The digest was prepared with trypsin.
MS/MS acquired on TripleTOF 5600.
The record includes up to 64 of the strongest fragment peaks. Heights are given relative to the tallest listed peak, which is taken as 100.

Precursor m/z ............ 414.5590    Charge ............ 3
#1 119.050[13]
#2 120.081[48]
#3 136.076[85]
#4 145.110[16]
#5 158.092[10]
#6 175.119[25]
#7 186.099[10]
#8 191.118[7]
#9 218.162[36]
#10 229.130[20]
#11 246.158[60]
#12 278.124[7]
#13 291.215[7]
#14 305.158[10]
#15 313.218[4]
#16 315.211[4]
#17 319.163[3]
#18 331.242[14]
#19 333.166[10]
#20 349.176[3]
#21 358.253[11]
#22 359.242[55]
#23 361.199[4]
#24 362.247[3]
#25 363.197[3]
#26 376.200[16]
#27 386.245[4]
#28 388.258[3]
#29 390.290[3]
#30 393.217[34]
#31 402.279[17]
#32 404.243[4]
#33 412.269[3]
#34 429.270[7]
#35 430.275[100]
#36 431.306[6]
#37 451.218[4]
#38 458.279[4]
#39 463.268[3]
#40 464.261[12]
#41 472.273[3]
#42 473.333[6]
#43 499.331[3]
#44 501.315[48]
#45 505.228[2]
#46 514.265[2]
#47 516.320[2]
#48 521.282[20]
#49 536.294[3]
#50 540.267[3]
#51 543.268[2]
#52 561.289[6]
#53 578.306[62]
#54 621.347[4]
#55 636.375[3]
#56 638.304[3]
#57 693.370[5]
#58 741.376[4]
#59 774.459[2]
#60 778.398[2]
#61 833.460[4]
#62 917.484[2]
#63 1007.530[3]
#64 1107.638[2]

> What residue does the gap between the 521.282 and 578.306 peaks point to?
It works out to 57.024, which fits glycine (G) (residue mass 57.021).

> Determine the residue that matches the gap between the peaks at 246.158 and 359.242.
The gap is 113.084, which matches leucine or isoleucine (L/I), residue mass 113.084.

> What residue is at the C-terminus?
R, that is, arginine.

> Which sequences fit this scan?
(itraq4)-TLAAYGGAFAR
Match confidence: 98%
Not ruled out: none

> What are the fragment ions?
120.081 is imm. F, 136.076 is imm. Y, 145.110 is tag ion, 158.092 is y1-NH3+, 175.119 is y1+, 218.162 is a1+, 229.130 is y2-NH3+, 246.158 is b1+, 331.242 is a2+, 359.242 is b2+, 376.200 is y3-NH3+, 402.279 is a3+, 412.269 is b3-H2O+, 430.275 is b3+, 464.261 is y4+, 501.315 is b4+, 521.282 is y5+, 578.306 is y6+, 741.376 is y7+

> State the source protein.
Glycine--tRNA ligase beta subunit (glyS, B5EMS4), residues 507 to 517.

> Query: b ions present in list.
b1, b2, b3 and b4.

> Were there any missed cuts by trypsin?
No site was missed.